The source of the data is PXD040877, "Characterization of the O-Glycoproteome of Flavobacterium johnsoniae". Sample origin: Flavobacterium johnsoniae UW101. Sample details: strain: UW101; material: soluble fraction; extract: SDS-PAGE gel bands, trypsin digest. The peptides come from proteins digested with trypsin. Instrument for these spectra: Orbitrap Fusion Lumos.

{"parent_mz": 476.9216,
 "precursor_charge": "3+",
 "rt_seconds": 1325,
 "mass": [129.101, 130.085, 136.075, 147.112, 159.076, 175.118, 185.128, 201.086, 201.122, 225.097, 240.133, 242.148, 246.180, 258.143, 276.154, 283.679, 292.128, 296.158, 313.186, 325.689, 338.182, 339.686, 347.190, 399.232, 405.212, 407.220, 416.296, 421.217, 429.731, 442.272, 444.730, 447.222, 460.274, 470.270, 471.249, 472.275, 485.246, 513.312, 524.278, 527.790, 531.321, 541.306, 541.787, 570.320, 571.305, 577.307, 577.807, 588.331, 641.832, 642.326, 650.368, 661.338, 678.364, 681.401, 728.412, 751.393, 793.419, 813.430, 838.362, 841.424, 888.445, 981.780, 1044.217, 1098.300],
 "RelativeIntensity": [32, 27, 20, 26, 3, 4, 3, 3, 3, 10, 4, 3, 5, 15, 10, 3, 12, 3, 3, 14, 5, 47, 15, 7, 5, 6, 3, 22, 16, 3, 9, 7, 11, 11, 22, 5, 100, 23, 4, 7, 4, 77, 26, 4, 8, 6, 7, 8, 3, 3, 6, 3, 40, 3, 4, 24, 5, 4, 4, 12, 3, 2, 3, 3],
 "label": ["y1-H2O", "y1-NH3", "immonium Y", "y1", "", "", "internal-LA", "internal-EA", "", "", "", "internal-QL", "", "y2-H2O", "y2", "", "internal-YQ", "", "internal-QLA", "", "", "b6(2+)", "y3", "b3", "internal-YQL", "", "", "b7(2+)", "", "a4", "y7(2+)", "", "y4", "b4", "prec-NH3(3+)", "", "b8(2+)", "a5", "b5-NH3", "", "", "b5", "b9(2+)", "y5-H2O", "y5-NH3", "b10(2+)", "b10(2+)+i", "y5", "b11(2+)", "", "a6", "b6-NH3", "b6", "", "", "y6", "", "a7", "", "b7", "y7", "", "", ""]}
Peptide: RLEAAHYQLAEK (confidence 0.99)
Mods: none; Formula: C63H101N19O19; Calculated monoisotopic mass: 1427.7521 Da; Precursor error: -6.4 ppm; Cleavages seen: 9 of 11; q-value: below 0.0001; From protein: Transcriptional regulator, AraC family (Fjoh_3893, A5FD07); Protein positions: 220-231; Protein's organism: Flavobacterium johnsoniae; Observed mass: 1427.743 Da; Order not fixed by the main ion series: R1-E3